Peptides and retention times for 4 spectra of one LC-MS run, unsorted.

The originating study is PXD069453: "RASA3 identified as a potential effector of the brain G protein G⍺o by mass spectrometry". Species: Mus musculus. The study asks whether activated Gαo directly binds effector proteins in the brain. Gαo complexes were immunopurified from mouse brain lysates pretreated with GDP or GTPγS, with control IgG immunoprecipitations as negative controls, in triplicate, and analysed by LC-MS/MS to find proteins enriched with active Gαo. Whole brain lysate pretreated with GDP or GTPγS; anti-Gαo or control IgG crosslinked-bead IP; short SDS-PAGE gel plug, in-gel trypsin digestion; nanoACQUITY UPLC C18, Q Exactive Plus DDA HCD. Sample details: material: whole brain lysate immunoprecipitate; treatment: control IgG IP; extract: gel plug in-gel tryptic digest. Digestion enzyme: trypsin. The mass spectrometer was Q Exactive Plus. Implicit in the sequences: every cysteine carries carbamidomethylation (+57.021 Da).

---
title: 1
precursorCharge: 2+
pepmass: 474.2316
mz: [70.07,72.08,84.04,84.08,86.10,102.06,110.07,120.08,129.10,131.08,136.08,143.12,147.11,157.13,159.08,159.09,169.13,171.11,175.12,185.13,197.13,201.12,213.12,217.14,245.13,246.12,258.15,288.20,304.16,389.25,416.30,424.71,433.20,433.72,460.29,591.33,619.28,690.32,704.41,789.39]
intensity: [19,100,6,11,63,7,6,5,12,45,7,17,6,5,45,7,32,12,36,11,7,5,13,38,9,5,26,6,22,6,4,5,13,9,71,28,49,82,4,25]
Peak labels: V immonium = 72.08, E-H2O immonium = 84.04, E immonium = 102.06, a2 = 131.08, AV-CO internal = 143.12, b2 = 159.08, W immonium = 159.09, AV internal = 171.11, y1 = 175.12, b3 = 258.15, y2 = 304.16, y3 = 433.20, y4 = 619.28, y5 = 690.32, y6 = 789.39
Sequences that fit:
- SAVAWEER - firm
Elution time: 52.1 minutes

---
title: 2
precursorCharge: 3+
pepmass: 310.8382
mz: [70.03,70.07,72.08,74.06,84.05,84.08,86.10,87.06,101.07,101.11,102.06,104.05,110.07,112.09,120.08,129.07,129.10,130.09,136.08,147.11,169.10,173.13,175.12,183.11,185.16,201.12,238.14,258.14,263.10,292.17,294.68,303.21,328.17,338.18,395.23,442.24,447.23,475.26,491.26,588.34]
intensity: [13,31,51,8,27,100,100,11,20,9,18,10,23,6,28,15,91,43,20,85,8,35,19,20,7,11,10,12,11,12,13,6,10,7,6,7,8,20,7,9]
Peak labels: V immonium = 72.08, y1++ = 74.06, E-H2O immonium = 84.05, K-NH3 immonium = 84.08, L/I immonium = 86.10, a1 = 87.06, K immonium = 101.11, E immonium = 102.06, R-NH3 immonium = 112.09, y1-H2O = 129.10, y1-NH3 = 130.09, y1 = 147.11, y4++ = 238.14, y5++ = 294.68, y2 = 303.21, LGDR internal = 442.24, y4 = 475.26, y5 = 588.34
Sequences that fit:
- NEVLGDRK - good
Elution time: 25.1 minutes

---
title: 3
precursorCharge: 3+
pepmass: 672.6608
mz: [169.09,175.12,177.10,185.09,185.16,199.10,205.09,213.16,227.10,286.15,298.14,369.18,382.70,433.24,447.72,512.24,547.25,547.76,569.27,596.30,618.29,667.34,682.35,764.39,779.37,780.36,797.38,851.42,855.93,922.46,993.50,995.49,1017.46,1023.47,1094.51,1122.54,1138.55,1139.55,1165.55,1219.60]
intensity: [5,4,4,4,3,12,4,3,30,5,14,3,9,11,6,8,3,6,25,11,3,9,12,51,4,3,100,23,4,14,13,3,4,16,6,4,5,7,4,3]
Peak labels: EP internal = 227.10, b2 = 286.15, EPA internal = 298.14, PEAA internal = 369.18, y7++ = 382.70, y4 = 433.24, b8++ = 447.72, b9++ = 512.24, PAYSQ internal = 547.25, b10++ = 547.76, b5 = 569.27, y5 = 596.30, PAYSQA internal = 618.29, y6 = 667.34, b6 = 682.35, y7 = 764.39, b7-H2O = 779.37, b7-NH3 = 780.36, b7 = 797.38, y8 = 851.42, y9 = 922.46, y10 = 993.50, b9 = 1023.47, b10 = 1094.51, y11 = 1122.54, b11 = 1165.55, y12 = 1219.60
Sequences that fit:
- REPADLDPEAASPAYSQAK - firm
Elution time: 66.5 minutes

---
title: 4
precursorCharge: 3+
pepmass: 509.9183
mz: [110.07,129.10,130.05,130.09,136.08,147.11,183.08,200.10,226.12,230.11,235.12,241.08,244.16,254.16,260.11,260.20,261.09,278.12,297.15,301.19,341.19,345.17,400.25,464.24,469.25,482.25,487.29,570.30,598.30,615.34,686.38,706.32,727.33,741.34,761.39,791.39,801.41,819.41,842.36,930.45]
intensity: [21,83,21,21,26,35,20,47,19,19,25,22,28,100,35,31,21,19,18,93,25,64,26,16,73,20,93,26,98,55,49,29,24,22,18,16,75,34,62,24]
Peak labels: y1-H2O = 129.10, y1-NH3 = 130.09, y1 = 147.11, AQ internal = 200.10, y2 = 244.16, b2 = 254.16, y3 = 301.19, b3 = 341.19, y4 = 400.25, b4 = 469.25, y5 = 487.29, a5 = 570.30, b5 = 598.30, y6 = 615.34, y7 = 686.38, b6 = 727.33, y8 = 801.41, b7 = 842.36, y9 = 930.45
Sequences that fit:
- RPSQEEDAQSVGPK - firm
Elution time: 29.2 minutes